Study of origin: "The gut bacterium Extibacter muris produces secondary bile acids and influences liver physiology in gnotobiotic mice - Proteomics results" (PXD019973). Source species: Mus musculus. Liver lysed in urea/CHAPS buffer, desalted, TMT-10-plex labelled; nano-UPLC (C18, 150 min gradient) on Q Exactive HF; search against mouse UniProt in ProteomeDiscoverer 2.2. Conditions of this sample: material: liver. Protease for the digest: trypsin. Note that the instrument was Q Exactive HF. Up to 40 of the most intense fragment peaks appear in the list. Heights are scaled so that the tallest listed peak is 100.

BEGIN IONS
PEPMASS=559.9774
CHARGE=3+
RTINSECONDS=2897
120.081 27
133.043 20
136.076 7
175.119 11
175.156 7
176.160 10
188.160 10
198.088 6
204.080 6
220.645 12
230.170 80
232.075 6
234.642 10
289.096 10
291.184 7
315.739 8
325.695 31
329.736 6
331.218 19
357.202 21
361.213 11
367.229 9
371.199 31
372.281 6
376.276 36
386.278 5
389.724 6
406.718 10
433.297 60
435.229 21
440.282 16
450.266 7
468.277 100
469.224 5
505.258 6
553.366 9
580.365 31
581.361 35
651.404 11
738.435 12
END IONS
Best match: [+229.1629]-THIC[+57.0215]AGASAFGK[+229.1629]
Confidence: 0.99
Mods: a TMT 6/10/11-plex tag on the N-terminus, carbamidomethylation on C4 and a TMT 6/10/11-plex tag on K12
Calculated mass: 1676.9074 Da
Matched intensity: 77%
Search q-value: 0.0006
From protein: Electron transfer flavoprotein subunit alpha, mitochondrial (Etfa, Q99LC5)
Residues: 106-117
Organism: Mus musculus
Observed mass: 1676.910 Da
Order taken from the database: none
Fragment annotation:
imm. F	120.08
imm. C(cam)	133.04
internal C[+57.0215]A-CO	204.08
cleaved tag	230.17
internal C[+57.0215]A	232.08
b2 2+	234.64
internal C[+57.0215]AG	289.10
b3 2+	291.18
b1	331.22
b4 2+	371.20
y1	376.28
b5 2+	406.72
y2	433.30
b6 2+	435.23
a2	440.28
b2-H2O	450.27
b2	468.28
b8-H2O 2+	505.26
a3	553.37
y3	580.37
b3	581.36
y4	651.40
y5	738.44